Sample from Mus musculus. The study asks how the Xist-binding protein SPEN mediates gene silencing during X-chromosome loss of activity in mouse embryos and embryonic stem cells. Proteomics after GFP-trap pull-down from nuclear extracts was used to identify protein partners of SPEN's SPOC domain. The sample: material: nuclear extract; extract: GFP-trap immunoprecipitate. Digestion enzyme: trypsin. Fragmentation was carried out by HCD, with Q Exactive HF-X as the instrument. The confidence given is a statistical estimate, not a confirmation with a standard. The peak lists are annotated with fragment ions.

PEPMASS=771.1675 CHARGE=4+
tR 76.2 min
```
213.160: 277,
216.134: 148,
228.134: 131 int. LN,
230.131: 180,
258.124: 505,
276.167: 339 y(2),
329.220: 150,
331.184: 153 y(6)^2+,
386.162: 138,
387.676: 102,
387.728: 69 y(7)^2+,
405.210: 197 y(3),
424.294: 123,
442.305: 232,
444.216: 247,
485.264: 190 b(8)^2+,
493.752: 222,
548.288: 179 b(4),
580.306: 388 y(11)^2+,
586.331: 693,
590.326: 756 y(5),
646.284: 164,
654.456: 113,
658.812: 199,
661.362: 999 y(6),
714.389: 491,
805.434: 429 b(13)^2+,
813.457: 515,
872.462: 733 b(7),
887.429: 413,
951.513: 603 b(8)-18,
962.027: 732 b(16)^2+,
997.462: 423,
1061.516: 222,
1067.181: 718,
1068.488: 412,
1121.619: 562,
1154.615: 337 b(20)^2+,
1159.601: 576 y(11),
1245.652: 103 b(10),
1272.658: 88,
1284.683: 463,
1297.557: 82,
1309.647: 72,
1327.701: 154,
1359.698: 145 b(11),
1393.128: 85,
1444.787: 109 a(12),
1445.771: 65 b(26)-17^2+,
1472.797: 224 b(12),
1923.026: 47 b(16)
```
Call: DYRIPLNPYLNLHSLLPSSNLAGKETR, secure
Mods: none
Formula: C138H221N39O41
Precursor mass error: +0.1 ppm
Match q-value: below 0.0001
Neutral mass: 3080.641 Da